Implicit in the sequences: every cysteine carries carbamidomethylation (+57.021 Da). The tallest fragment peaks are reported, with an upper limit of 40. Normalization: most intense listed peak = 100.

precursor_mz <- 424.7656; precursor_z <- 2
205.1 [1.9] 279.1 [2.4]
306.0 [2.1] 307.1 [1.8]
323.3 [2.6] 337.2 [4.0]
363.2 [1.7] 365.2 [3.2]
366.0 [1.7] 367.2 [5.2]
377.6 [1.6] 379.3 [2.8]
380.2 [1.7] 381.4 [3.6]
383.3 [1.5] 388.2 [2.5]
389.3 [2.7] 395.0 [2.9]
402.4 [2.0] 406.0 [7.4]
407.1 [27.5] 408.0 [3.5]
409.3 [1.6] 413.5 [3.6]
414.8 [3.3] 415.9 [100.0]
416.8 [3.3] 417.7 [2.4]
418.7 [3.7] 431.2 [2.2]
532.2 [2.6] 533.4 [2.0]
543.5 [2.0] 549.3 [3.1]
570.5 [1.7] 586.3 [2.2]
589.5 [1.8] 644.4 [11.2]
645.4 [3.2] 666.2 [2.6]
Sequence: GFTLIGLK (confidence 0.90)
Modifications: none
Elemental formula: C41H69N9O10
Mass error: -0.1 ppm
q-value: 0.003
Labelled peaks: 415.9 precursor-H2O 2+ | 644.4 y(6) | 645.4 y(6) isotope | 532.2 b(5) | 306.0 b(3)

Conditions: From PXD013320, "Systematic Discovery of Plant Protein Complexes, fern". The sample under study is from Ceratopteris richardii. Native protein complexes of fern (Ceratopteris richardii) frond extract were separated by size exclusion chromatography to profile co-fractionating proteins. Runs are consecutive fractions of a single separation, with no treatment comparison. Sample details: run type: fraction series; material: frond extract; extract: native extract, size exclusion chromatography. The proteins underwent trypsin digestion. Spectra from Orbitrap Fusion. MS2 resolution: low (0.5 m/z tolerance).